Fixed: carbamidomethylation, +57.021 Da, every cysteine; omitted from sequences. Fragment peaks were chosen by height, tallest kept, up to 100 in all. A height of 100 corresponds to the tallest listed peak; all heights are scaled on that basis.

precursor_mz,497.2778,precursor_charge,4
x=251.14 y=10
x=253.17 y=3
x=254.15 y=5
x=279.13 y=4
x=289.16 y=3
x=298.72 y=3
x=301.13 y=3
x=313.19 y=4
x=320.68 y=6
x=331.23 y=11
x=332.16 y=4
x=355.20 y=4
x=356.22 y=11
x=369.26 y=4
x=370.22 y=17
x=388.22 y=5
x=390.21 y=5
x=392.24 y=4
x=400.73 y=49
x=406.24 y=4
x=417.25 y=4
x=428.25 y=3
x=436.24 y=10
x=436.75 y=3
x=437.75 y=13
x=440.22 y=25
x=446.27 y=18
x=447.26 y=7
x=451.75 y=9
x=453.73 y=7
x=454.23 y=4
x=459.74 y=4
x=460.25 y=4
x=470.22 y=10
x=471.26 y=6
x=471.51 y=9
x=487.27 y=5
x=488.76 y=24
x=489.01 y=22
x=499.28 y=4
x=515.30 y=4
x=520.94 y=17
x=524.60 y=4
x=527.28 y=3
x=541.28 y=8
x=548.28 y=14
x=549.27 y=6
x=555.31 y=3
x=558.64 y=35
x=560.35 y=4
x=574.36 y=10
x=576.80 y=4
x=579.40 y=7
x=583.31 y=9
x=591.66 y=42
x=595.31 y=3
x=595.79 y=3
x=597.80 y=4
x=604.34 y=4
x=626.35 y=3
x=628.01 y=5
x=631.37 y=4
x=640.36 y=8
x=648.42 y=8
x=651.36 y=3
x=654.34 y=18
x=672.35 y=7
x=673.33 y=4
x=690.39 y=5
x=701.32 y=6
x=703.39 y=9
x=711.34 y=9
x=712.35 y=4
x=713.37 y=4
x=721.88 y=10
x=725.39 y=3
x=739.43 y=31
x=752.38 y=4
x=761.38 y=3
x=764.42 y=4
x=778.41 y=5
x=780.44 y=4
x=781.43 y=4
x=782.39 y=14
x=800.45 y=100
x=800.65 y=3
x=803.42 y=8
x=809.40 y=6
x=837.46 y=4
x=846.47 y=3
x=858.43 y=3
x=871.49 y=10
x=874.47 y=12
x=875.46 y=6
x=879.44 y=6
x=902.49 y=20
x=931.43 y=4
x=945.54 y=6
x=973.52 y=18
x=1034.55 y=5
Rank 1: NVVIRPLCYAPEKDIAK
How sure: secure
Mods: only the fixed ones
Formula: C89H148N24O25S
Monoisotopic mass: 1985.0768 Da
Mass error: +2.7 ppm
Bond coverage: 9 of 16
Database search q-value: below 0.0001
Source protein: tRNA-cytidine(32) 2-sulfurtransferase (ttcA, Q1CZQ8)
Location: 175-191
Protein's organism: Myxococcus xanthus
Labelled peaks: 331.23 (y3 +IAK); 574.36 (y5 +KD); 800.45 (y7 +PE); 400.73 (y7^2); 871.49 (y8 +A); 1034.55 (y9 +Y); 597.80 (y10^2 +C); 520.94 (y13^3 +RPL); 837.46 (y14^2 +I); 558.64 (y14^3); 591.66 (y15^3 +V); 313.19 (b3 +NVV); 428.25 (y4-H2O); 332.16 (YAP internal); 355.20 (PEK internal); 369.26 (VIR internal); 470.22 (PEKD internal); 527.28 (RPLC internal); 583.31 (PEKDI internal); 654.34 (PEKDIA internal)

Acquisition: Sample source (organism): Myxococcus xanthus. Conditions of this sample: material: cells; treatment: biotin 100 µM and cephalexin 35 µg/ml; time: 4 h; medium: 1% CTT liquid medium; extract: streptavidin enrichment of biotinylated proteins, on-bead tryptic digest. Cleavage enzyme: trypsin. The measurements used Orbitrap Exploris 480 as the mass spectrometer and HCD for fragmentation.